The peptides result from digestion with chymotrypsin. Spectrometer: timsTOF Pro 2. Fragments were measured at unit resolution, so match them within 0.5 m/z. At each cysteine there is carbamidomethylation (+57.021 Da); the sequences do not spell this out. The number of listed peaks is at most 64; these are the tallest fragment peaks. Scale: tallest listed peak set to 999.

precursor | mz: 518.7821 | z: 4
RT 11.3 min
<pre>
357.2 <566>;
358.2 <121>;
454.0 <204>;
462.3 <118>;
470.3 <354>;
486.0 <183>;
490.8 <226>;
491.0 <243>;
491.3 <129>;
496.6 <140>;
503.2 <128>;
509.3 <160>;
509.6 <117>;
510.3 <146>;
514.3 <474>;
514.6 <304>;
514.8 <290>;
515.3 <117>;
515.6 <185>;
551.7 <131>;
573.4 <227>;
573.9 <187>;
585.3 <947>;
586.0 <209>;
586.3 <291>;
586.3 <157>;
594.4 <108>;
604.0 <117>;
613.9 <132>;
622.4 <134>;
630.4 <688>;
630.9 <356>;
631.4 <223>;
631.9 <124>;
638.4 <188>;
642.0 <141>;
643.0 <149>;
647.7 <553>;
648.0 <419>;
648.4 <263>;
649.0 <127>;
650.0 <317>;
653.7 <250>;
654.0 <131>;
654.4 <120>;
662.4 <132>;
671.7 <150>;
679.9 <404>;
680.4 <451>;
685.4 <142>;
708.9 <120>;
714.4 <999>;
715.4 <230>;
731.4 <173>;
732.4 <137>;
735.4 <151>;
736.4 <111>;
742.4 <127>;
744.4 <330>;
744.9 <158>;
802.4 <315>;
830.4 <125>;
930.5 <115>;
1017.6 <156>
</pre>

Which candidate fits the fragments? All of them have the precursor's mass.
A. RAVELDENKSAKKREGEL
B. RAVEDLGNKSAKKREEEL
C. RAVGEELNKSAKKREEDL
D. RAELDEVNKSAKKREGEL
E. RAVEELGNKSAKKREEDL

D fits best. Number of matched b and y ions: 11 for A, 2 for B, 2 for C, 18 for D and 5 for E.

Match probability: 99%
Identified fragments:
mz,ion
357.2,b_3
358.2,b_3 13C
470.3,b_4
509.3,y_9^2
514.3,parent-H2O^4
573.4,y_10^2
585.3,b_5
630.4,y_11^2
648.0,b_17^3
679.9,y_12^2
714.4,b_6
715.4,b_6 13C
731.4,y_6
735.4,b_13^2 or y_13-H2O^2
744.4,y_13^2
930.5,y_8
1017.6,y_9